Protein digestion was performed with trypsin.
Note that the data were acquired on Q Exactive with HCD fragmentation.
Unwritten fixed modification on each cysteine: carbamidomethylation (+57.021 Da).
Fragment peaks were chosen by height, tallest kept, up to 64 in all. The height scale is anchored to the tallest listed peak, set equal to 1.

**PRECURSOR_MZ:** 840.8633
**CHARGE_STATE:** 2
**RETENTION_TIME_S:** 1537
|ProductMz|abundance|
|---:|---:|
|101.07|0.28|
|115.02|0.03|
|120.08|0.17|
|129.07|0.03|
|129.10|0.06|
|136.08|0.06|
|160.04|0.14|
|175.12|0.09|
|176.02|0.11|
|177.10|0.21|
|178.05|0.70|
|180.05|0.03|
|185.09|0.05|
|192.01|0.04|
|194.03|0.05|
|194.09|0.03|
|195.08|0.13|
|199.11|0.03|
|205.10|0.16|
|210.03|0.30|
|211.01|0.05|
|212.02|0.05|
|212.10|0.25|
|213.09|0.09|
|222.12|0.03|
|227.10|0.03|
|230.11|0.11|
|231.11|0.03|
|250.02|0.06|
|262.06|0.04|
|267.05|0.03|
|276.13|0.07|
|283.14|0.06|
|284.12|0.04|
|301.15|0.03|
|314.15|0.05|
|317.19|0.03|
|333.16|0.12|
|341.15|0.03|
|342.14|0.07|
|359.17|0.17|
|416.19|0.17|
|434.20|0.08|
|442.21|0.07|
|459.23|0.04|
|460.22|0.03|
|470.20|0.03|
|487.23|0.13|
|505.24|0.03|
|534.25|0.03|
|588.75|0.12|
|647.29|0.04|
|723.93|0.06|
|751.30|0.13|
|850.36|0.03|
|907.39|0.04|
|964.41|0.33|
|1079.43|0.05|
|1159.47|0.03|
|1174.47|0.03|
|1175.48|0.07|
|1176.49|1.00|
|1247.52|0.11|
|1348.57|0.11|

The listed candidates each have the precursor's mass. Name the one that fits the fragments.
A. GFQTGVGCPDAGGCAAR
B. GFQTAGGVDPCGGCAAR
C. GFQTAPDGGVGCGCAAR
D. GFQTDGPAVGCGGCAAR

Option C: GFQTAPDGGVGCGCAAR. b and y ions that find a matching peak: 8 for A, 12 for B, 16 for C and 10 for D.

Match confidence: 99%
Explained peaks: {"imm Q": 101.07, "imm F": 120.08, "y1": 175.12, "a2": 177.10, "int PD-CO": 185.09, "b2": 205.10, "int QT-H2O": 212.10, "int PD": 213.09, "int QT": 230.11, "int FQ": 276.13, "int QTA-H2O": 283.14, "int APD": 284.12, "int QTA": 301.15, "y3": 317.19, "b3": 333.16, "int APDG": 341.15, "b4-H2O": 416.19, "b4": 434.20, "b5-H2O": 487.23, "b5": 505.24, "y5": 534.25, "y12^2": 588.75, "y7": 751.30, "y8": 850.36, "y9": 907.39, "y10": 964.41, "y11": 1079.43, "y12-NH3": 1159.47, "y12": 1176.49, "y13": 1247.52, "y14": 1348.57}